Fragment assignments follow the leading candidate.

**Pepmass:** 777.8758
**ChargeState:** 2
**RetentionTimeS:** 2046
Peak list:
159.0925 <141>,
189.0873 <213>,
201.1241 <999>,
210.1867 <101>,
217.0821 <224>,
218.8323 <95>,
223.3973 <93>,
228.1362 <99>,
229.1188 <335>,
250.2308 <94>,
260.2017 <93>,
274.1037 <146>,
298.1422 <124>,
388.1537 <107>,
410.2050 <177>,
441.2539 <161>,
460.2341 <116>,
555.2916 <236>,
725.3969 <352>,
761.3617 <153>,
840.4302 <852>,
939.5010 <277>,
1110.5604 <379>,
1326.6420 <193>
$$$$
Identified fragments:
  189.0873 int SE-CO
  201.1241 a2+
  217.0821 int SE
  228.1362 int IN
  229.1188 b2+
  274.1037 int SEG
  298.1422 b3-H2O+
  441.2539 y3+
  555.2916 y4+
  725.3969 y6+
  840.4302 y7+
  939.5010 y8+
  1110.5604 y10+
  1326.6420 y12+
Shortlist:
#1 DISEGNVN(deam)GINFFK [secure, 99%]
Molecular formula: C69H103N17O24 | Precursor mass error: +0.6 ppm | Intensity explained: 80% | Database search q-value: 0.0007 | Neutral mass: 1553.737 Da

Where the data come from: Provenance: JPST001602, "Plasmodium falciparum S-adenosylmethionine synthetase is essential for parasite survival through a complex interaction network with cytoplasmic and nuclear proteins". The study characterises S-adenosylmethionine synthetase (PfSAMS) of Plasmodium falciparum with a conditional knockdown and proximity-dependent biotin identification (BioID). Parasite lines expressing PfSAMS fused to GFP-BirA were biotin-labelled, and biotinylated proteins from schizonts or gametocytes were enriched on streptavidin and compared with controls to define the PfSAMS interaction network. The sample: organism: Plasmodium falciparum; strain: NF54; extract: streptavidin pull-down of biotinylated proteins; method: nanoLC-MS/MS Orbitrap Exploris 480 DDA positive mode. Digestion protease: trypsin. Which fragmentation method? HCD.